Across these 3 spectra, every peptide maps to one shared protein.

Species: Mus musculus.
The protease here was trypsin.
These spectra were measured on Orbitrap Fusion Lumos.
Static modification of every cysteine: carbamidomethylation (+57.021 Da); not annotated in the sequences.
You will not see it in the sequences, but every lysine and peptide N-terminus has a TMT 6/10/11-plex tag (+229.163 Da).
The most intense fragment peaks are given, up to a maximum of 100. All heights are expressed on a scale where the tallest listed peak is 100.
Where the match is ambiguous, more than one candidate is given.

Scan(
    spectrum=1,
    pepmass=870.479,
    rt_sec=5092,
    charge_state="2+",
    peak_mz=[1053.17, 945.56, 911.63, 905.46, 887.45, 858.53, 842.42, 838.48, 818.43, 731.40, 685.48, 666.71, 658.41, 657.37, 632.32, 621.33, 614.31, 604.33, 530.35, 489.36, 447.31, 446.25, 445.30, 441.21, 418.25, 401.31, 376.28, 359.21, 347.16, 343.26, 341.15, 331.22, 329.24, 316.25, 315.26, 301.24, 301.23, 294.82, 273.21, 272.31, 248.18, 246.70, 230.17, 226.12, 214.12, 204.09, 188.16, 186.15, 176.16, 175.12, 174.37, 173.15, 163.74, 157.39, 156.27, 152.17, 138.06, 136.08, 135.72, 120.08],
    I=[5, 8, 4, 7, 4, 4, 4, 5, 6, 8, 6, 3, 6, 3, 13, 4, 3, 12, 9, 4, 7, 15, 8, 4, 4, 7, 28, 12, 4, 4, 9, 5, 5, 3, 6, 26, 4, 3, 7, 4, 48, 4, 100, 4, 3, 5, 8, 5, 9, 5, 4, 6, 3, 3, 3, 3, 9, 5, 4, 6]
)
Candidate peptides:
- ESWVSSLQM[Oxidation]AK: almost certain, 99%
Peaks accounted for: 230.17 [whole tag], 331.22 [a1], 359.21 [b1], 376.28 [y1], 418.25 [y5++], 446.25 [b2], 447.31 [y2], 530.35 [y3-CH4SO], 604.33 [a3], 614.31 [b3-H2O], 632.32 [b3], 658.41 [y4-CH4SO], 731.40 [b4], 818.43 [b5], 838.48 [precursor-CH4SO++], 858.53 [y6-CH4SO], 887.45 [b6-H2O], 905.46 [b6], 945.56 [y7-CH4SO]

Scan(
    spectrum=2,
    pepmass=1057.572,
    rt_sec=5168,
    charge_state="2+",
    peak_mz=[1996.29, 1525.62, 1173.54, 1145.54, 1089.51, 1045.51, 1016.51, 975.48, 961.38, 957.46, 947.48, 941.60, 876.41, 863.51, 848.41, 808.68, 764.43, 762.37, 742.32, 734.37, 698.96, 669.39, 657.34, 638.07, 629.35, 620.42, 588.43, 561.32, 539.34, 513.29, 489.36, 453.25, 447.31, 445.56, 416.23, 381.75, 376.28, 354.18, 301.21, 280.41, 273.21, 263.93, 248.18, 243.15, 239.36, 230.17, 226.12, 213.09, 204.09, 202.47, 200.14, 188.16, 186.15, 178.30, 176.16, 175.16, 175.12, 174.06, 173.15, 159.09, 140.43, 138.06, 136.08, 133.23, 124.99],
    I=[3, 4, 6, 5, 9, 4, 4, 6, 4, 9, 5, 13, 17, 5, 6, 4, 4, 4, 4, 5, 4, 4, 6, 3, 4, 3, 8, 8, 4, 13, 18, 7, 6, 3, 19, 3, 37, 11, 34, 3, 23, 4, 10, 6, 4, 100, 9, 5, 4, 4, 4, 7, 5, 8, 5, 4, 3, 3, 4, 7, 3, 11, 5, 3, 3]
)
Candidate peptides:
- APDGSWNSEPQQVIK: almost certain, 98%
Peaks accounted for: 159.09 [imm. W], 230.17 [whole tag], 273.21 [a1], 301.21 [b1], 354.18 [int. PQQ], 376.28 [y1], 453.25 [int. PQQV], 489.36 [y2], 513.29 [b3], 588.43 [y3], 629.35 [a5], 657.34 [b5], 941.60 [y6], 957.46 [b7], 1145.54 [a9], 1173.54 [b9]

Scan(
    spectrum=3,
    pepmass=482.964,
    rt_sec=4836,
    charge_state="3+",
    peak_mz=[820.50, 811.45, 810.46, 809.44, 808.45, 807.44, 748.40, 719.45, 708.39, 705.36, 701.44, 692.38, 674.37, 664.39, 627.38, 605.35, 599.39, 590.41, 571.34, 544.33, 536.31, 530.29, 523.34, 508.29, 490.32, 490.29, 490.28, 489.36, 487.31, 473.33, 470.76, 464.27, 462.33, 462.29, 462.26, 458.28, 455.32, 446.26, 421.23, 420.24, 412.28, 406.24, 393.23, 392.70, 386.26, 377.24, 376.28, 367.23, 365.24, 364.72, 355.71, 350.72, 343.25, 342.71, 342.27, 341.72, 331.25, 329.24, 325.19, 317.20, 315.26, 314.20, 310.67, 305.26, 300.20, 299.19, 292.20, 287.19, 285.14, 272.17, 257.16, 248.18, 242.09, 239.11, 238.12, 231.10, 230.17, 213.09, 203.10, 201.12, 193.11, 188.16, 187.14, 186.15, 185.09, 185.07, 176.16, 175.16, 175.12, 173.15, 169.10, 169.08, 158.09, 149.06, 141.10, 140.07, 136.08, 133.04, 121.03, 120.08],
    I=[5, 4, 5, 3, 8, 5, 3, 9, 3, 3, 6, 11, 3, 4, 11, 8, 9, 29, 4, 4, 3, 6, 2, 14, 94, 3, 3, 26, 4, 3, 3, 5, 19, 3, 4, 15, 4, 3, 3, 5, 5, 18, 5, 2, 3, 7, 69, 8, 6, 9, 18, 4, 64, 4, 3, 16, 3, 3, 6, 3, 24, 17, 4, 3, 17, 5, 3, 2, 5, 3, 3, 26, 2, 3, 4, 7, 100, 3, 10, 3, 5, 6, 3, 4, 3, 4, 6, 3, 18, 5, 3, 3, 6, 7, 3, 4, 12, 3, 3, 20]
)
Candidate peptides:
- LFHTETLK: almost certain, 99%
Peaks accounted for: 120.08 [imm. F], 203.10 [int. TE-CO], 213.09 [int. TE-H2O], 230.17 [whole tag], 231.10 [int. TE], 239.11 [int. HT], 285.14 [int. FH], 287.19 [y3-NH3++], 314.20 [b3++], 315.26 [a1], 343.25 [b1], 355.71 [b4-H2O++], 364.72 [b4++], 376.28 [y1], 420.24 [b5-H2O++], 462.33 [a2], 470.76 [b6-H2O++], 489.36 [y2], 490.32 [b2], 536.31 [b7++], 590.41 [y3], 599.39 [a3], 627.38 [b3], 701.44 [y4-H2O], 719.45 [y4], 820.50 [y5]

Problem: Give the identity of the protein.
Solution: Rho guanine nucleotide exchange factor 10 (Arhgef10, Q8C033).

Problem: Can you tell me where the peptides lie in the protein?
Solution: ESWVSSLQMAK (817-827), APDGSWNSEPQQVIK (1027-1041), LFHTETLK (1111-1118).

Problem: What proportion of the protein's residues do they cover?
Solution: 3% (34 of 1345 residues).